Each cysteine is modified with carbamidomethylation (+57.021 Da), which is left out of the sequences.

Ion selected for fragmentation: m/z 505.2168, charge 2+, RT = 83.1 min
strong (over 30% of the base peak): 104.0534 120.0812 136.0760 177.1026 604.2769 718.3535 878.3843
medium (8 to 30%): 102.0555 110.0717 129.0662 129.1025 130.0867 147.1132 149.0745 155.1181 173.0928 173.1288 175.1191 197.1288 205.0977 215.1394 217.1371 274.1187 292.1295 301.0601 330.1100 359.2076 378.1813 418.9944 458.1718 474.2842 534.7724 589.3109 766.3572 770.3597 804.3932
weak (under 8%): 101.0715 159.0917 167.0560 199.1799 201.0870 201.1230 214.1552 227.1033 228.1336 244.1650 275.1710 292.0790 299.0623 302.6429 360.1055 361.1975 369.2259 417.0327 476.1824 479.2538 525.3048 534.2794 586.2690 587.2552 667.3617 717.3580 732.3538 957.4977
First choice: MCEDLWR
Reliability: high
Next best: nothing close
Modifications: only the fixed ones
Molecular formula: C42H64N12O13S2
Theoretical neutral mass: 1008.4157 Da
Precursor mass error: +3.3 ppm
Share of listed intensity explained: 18%
Bonds covered: 6 of 6
Protein: UDP-glucose 4-epimerase (GALE, Q14376)
Position in protein: 329-335
Precursor neutral mass: 1008.419 Da
Identified fragments: 102.06: imm. E, 104.05: imm. M, 159.09: imm. W, 175.12: y1, 292.08: b2, 361.20: y2, 474.28: y3, 589.31: y4, 718.35: y5, 878.38: y6

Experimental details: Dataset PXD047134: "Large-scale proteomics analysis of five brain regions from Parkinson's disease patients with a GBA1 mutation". The biological material was derived from Homo sapiens. Recorded for this sample: material: brain tissue; clinical group: idiopathic Parkinson's disease. Protease for the digest: trypsin. MS/MS on Q Exactive HF, fragmentation by HCD.